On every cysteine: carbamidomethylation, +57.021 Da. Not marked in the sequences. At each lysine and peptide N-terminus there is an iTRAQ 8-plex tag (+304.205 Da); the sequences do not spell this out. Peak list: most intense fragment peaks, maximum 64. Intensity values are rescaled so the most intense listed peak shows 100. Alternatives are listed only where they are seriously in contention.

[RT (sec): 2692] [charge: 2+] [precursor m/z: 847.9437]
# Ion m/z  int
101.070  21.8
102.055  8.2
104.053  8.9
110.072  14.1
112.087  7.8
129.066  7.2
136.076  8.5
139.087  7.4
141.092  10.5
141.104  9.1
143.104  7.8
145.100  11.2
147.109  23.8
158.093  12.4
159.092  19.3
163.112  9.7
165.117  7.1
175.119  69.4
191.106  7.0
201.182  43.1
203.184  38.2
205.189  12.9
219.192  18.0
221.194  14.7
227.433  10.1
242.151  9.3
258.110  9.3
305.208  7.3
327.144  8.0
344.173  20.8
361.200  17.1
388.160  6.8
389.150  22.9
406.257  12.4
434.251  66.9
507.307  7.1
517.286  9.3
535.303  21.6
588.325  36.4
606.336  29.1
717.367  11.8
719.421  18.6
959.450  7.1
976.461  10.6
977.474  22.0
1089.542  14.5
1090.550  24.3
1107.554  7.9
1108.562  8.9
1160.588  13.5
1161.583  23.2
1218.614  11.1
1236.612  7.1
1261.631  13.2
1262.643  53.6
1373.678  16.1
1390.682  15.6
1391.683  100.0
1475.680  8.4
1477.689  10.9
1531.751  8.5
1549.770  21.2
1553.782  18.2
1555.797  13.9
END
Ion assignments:
- y1 +R, 175.119
- y2 +W, 361.200
- y4 +QV, 588.325
- y5 +E, 717.367
- y7 +QM, 976.461
- y8 +L, 1089.542
- y9 +A, 1160.588
- y10 +T, 1261.631
- b1 +E, 434.251
- b2 +T, 535.303
- b3 +A, 606.336
- b4 +L, 719.421
- b7 +QME, 1107.554
- y1-NH3, 158.093
- y2-NH3, 344.173
- y7-NH3, 959.450
- b2-H2O, 517.286
- b7-NH3, 1090.550
- b8-NH3, 1218.614
- a1, 406.257
- a2, 507.307
- internal LQ, 242.151
- internal QME, 389.150
- imm Q, 101.070
- imm E, 102.055
- imm M, 104.053
- imm R-NH3, 112.087
- imm W, 159.092
- b7 isotope, 1108.562
Best hit: ETALQMEQVWR (99%)
Chemical formula: C67[13C]7H119N20[15N]O22S; Intensity explained: 47%; Backbone bonds with an ion: 8 of 10; Precursor neutral mass: 1693.873 Da; Stretches of unproven order: Q5-M6, Q8-V9

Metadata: Organism(s): Capra hircus. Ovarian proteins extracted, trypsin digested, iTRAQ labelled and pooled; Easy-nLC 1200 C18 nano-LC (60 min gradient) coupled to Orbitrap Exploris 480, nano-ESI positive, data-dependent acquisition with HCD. Sample details: strain: Anhui white goat; material: ovary; itraq mix: prepubertal and pubertal ovaries. Protein digestion was performed with trypsin.